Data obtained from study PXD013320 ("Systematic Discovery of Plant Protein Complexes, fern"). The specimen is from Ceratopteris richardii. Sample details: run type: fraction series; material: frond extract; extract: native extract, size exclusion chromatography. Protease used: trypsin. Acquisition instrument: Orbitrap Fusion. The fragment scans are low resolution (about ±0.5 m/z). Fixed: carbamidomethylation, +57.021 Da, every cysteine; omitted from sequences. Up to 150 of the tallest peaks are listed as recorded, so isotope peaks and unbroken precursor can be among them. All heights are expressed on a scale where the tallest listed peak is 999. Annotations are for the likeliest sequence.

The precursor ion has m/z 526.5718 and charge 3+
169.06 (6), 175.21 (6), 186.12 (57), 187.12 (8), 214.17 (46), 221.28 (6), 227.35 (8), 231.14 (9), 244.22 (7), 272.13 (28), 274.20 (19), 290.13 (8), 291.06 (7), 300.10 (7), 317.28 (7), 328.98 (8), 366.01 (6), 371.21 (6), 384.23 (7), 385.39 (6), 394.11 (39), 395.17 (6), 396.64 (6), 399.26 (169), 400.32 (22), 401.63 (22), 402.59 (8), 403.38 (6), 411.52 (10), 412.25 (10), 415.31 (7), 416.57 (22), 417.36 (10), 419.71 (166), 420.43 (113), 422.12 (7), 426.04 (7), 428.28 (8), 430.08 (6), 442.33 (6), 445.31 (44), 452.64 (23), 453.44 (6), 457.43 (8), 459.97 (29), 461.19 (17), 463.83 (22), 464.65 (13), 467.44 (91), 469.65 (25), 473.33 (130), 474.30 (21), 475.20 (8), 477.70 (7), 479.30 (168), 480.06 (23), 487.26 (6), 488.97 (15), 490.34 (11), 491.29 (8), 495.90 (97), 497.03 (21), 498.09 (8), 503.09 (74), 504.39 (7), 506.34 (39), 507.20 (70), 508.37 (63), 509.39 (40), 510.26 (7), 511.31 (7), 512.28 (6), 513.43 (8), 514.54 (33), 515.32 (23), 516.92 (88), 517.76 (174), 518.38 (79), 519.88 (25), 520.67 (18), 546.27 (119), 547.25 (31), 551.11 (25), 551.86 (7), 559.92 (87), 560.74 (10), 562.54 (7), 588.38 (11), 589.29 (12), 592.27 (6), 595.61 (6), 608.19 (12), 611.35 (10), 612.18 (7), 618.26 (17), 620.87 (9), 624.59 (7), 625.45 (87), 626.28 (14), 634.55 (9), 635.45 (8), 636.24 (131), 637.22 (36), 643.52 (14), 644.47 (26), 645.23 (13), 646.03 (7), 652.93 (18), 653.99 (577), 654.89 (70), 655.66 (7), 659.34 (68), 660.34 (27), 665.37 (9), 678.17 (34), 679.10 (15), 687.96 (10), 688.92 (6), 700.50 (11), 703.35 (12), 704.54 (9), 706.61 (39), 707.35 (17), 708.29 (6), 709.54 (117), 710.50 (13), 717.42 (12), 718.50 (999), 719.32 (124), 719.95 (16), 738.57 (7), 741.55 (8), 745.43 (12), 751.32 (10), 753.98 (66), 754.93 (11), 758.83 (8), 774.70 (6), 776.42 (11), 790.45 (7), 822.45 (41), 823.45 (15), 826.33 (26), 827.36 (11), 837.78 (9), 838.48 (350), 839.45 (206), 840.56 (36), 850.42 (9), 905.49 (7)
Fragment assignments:
y4: 518.38
y7++: 445.31
y8++: 495.90
y9++: 559.92
y10++: 625.45
y11++: 653.99
y12++: 718.50
y12+++: 479.30
y13++: 753.98
b3: 272.13
y12-H2O++: 709.54
Best hit: AAEGMQTSHFDEVR (confidence 99%)
Modifications: none; Calculated monoisotopic mass: 1576.6940 Da; Precursor mass error: -0.3 ppm; Share of listed intensity explained: 37%; Precursor neutral mass: 1576.694 Da; Order taken from the database: S8-F10, D11-R14